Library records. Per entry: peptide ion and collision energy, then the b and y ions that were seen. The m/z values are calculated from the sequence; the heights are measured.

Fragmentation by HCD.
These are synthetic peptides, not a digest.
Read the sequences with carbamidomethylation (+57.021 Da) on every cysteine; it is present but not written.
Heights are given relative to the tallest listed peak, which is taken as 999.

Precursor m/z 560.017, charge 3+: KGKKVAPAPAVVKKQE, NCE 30
148.06 / 70 y(1)+
276.12 / 50 y(2)+
314.22 / 50 b(3)+
355.24 / 90 b(7)++
390.76 / 400 b(8)++
404.21 / 70 y(3)+
439.28 / 150 b(9)++
449.77 / 999 y(8)++
474.80 / 280 b(10)++
524.34 / 220 b(11)++
532.31 / 150 y(4)+
533.82 / 80 y(10)++
569.33 / 50 y(11)++
573.87 / 70 b(12)++
612.42 / 140 b(6)+
631.38 / 210 y(5)+
701.97 / 60 b(14)++
730.45 / 150 y(6)+
766.00 / 70 b(15)++
775.47 / 100 y(15)++
780.51 / 519 b(8)+
801.48 / 130 y(7)+
898.54 / 210 y(8)+
948.60 / 70 b(10)+

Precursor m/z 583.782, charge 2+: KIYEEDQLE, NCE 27
148.06 / 999 y(1)+
242.19 / 80 b(2)+
261.14 / 490 y(2)+
389.20 / 20 y(3)+
389.68 / 60 b(6)++
405.25 / 120 b(3)+
453.71 / 110 b(7)++
504.23 / 20 y(4)+
510.26 / 40 b(8)++
534.29 / 90 b(4)+
663.33 / 150 b(5)+
762.32 / 20 y(6)+
778.36 / 220 b(6)+
906.42 / 939 b(7)+
925.38 / 10 y(7)+
1019.50 / 380 b(8)+

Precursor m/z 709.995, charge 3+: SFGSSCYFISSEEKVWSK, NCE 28
147.11 / 70 y(1)+
234.14 / 90 y(2)+
235.11 / 240 b(2)+
292.13 / 90 b(3)+
379.16 / 30 b(4)+
420.22 / 120 y(3)+
496.76 / 10 y(8)++
519.29 / 40 y(4)+
540.27 / 30 y(9)++
596.81 / 40 y(10)++
647.39 / 30 y(5)+
670.35 / 60 y(11)++
751.88 / 110 y(12)++
776.43 / 40 y(6)+
831.90 / 130 y(13)++
875.41 / 180 y(14)++
905.47 / 30 y(7)+
918.93 / 130 y(15)++
947.44 / 999 y(16)++
947.92 / 879 b(16)++
992.50 / 100 y(8)+
1020.97 / 10 y(17)++
1079.54 / 270 y(9)+
1192.62 / 130 y(10)+
1339.69 / 110 y(11)+
1502.75 / 40 y(12)+

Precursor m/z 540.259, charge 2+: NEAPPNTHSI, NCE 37
110.07 / 80 imm. H
132.10 / 30 y(1)+
219.13 / 60 y(2)+
244.09 / 799 b(2)+
315.13 / 310 b(3)+
334.67 / 30 y(6)++
356.19 / 170 y(3)+
383.20 / 200 y(7)++
457.24 / 70 y(4)+
571.28 / 50 y(5)+
668.34 / 380 y(6)+
765.39 / 999 y(7)+
836.43 / 90 y(8)+

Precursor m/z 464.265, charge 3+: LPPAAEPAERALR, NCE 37
175.12 / 170 y(1)+
211.14 / 70 b(2)+
258.17 / 20 y(4)++
288.20 / 20 y(2)+
358.21 / 10 y(6)++
359.24 / 30 y(3)+
406.74 / 350 y(7)++
471.26 / 30 y(8)++
506.78 / 170 y(9)++
515.34 / 30 y(4)+
542.30 / 350 y(10)++
590.83 / 999 y(11)++
639.35 / 30 y(12)++
812.47 / 110 y(7)+
1012.55 / 20 y(9)+
1083.59 / 10 y(10)+

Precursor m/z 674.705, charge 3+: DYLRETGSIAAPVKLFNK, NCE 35
147.11 / 220 y(1)+
261.16 / 220 y(2)+
279.10 / 100 b(2)+
374.74 / 30 y(6)++
389.69 / 30 b(6)++
392.18 / 20 b(3)+
408.22 / 230 y(3)+
418.20 / 30 b(7)++
423.27 / 809 y(7)++
458.78 / 230 y(8)++
461.72 / 200 b(8)++
494.30 / 70 y(9)++
518.26 / 80 b(9)++
521.31 / 340 y(4)+
548.28 / 50 b(4)+
550.84 / 10 y(10)++
553.78 / 60 b(10)++
589.30 / 10 b(11)++
649.40 / 380 y(5)+
677.33 / 40 b(5)+
748.47 / 160 y(6)+
778.37 / 40 b(6)+
807.95 / 50 b(15)++
835.39 / 130 b(7)+
845.52 / 849 y(7)+
872.51 / 20 y(16)++
916.56 / 210 y(8)+
922.43 / 999 b(8)+
938.50 / 20 b(17)++
987.60 / 170 y(9)+
1035.51 / 330 b(9)+
1106.55 / 240 b(10)+
1177.58 / 190 b(11)+

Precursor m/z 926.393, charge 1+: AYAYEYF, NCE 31
166.09 / 140 y(1)+
235.11 / 999 b(2)+
306.14 / 779 b(3)+
329.15 / 260 y(2)+
469.21 / 90 b(4)+
598.25 / 70 b(5)+

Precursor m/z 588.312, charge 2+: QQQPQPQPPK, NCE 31
147.11 / 30 y(1)+
244.17 / 110 y(2)+
257.12 / 250 b(2)+
341.22 / 999 y(3)+
385.18 / 120 b(3)+
396.22 / 160 y(7)++
469.28 / 20 y(4)+
482.24 / 30 b(4)+
566.33 / 450 y(5)+
610.29 / 30 b(5)+
694.39 / 30 y(6)+
791.44 / 869 y(7)+
835.41 / 40 b(7)+
919.50 / 120 y(8)+

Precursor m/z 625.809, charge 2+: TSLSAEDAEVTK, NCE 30
147.11 / 60 y(1)+
189.09 / 290 b(2)+
248.16 / 90 y(2)+
302.17 / 40 b(3)+
347.23 / 80 y(3)+
389.20 / 60 b(4)+
431.71 / 10 y(8)++
460.24 / 10 b(5)+
475.23 / 10 y(9)++
476.27 / 40 y(4)+
531.77 / 60 y(10)++
547.31 / 100 y(5)+
575.29 / 30 y(11)++
662.34 / 180 y(6)+
791.38 / 300 y(7)+
862.42 / 470 y(8)+
949.45 / 999 y(9)+
1062.53 / 300 y(10)+
1149.56 / 40 y(11)+

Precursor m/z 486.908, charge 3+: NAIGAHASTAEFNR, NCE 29
175.12 / 100 y(1)+
186.09 / 420 b(2)+
218.62 / 20 y(3)++
289.16 / 50 y(2)+
299.17 / 150 b(3)+
318.66 / 20 y(5)++
369.18 / 10 y(6)++
436.23 / 270 y(3)+
516.75 / 519 y(9)++
552.27 / 90 y(10)++
565.27 / 380 y(4)+
580.78 / 979 y(11)++
585.78 / 60 b(12)++
636.31 / 180 y(5)+
637.32 / 999 y(12)++
642.80 / 30 b(13)++
672.84 / 210 y(13)++
737.36 / 130 y(6)+
824.39 / 360 y(7)+
895.43 / 330 y(8)+
1032.49 / 20 y(9)+
1160.54 / 10 y(11)+
1170.55 / 30 b(12)+

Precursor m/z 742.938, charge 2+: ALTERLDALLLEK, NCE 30
147.11 / 999 y(1)+
185.13 / 121 b(2)+
276.16 / 913 y(2)+
389.24 / 758 y(3)+
435.74 / 52 b(8)++
492.28 / 155 b(9)++
502.32 / 276 y(4)+
535.83 / 103 y(9)++
548.82 / 103 b(10)++
571.32 / 69 b(5)+
615.41 / 52 y(5)+
686.44 / 224 y(6)+
799.43 / 379 b(7)+
870.47 / 258 b(8)+
914.56 / 34 y(8)+
983.55 / 620 b(9)+
1070.66 / 86 y(9)+
1096.64 / 620 b(10)+
1209.72 / 224 b(11)+
1338.76 / 86 b(12)+

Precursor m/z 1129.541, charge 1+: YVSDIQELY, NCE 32
182.08 / 140 y(1)+
263.14 / 669 b(2)+
295.17 / 130 y(2)+
350.17 / 150 b(3)+
424.21 / 10 y(3)+
465.20 / 999 b(4)+
552.27 / 70 y(4)+
578.28 / 310 b(5)+
706.34 / 150 b(6)+
835.38 / 220 b(7)+
948.47 / 30 b(8)+

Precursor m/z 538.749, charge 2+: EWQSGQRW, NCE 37
205.10 / 150 y(1)+
316.13 / 70 b(2)+
361.20 / 110 y(2)+
444.19 / 20 b(3)+
489.26 / 60 y(3)+
546.28 / 330 y(4)+
633.31 / 999 y(5)+
761.37 / 639 y(6)+

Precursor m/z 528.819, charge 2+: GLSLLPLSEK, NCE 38
147.11 / 140 y(1)+
171.11 / 220 b(2)+
258.14 / 220 b(3)+
276.16 / 50 y(2)+
287.17 / 30 y(5)++
363.19 / 370 y(3)+
371.23 / 30 b(4)+
476.27 / 90 y(4)+
573.32 / 999 y(5)+
686.41 / 290 y(6)+
799.49 / 50 y(7)+
886.52 / 160 y(8)+